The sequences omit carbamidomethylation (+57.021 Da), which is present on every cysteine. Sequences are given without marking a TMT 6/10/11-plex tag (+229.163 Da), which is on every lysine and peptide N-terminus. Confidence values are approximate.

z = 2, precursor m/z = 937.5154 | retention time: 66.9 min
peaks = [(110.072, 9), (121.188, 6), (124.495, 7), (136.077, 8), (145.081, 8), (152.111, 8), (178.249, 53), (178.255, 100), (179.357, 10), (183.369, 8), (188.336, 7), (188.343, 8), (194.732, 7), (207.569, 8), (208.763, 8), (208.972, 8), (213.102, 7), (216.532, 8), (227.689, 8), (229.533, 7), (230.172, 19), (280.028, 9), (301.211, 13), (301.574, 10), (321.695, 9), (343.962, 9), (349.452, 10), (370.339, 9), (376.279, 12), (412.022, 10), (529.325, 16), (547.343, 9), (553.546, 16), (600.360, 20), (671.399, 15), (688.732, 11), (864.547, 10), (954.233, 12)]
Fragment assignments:
376.28	y1
301.21	b1
529.33	b3
600.36	b4
671.40	b5
110.07	immonium H
230.17	tag ion
Suggested sequence: AVEAAHCCGVTIK [fairly high, 90%]
Modified residues: only the fixed ones | Elemental formula: C74[13C]8H138N20[15N]2O23S2 | Calculated monoisotopic mass: 1872.9956 Da | Error: +11.0 ppm | Explained intensity: 20% | Bond coverage: 5 of 12 | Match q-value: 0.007 | Organism: Desulfitobacterium hafniense | Neutral mass: 1873.016 Da | Order taken from the database: V2-E3, H6-I12

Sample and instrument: The material is from Desulfitobacterium hafniense DCB-2. Experimental condition: strain: DCB-2; material: cells; extract: OFF-Gel peptide fraction; fraction: 09. For digestion, trypsin was used. The instrument in this experiment was Orbitrap Fusion Lumos; ions were fragmented by HCD.